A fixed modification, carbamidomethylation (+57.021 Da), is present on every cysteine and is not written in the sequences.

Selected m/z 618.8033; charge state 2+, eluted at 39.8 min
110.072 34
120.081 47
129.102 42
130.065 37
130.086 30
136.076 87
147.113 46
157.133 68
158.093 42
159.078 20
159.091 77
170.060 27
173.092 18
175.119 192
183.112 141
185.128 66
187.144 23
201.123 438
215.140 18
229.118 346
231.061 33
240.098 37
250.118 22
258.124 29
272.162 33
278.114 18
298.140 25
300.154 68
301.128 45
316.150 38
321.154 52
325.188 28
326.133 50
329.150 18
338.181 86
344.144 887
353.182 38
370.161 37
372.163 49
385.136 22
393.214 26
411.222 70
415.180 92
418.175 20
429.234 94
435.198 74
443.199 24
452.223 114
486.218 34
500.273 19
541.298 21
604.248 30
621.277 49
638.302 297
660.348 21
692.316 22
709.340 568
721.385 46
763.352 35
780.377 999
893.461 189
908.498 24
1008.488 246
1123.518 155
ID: LDDIAAWNYR
Reliability: 99%
Next best: n/a
Elemental formula: C56H81N15O17 | Monoisotopic mass: 1235.5935 Da | Precursor error: -1.2 ppm | Bond coverage: 9 of 9 | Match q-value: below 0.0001 | Stretches of unproven order: none
Fragment matches:
y1 175.119
y2 338.181
y3 452.223
y4 638.302
y5 709.340
y6 780.377
y7 893.461
y8 1008.488
y9 1123.518
b2 229.118
b3 344.144
y1-NH3 158.093
y2-NH3 321.154
y3-NH3 435.198
y4-NH3 621.277
y5-NH3 692.316
y6-NH3 763.352
b3-H2O 326.133
a2 201.123
a3 316.150
int IA-CO 157.133
int IA 185.128
int DD 231.061
int NY-CO 250.118
int AW 258.124
int NY 278.114
int DIA 300.154
int WN 301.128
int AWN 372.163
int DDIA 415.180
int AAWN 443.199
imm. Y 136.076
imm. W 159.091

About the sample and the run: Cleavage enzyme: trypsin. Spectra were recorded on Q Exactive using HCD fragmentation.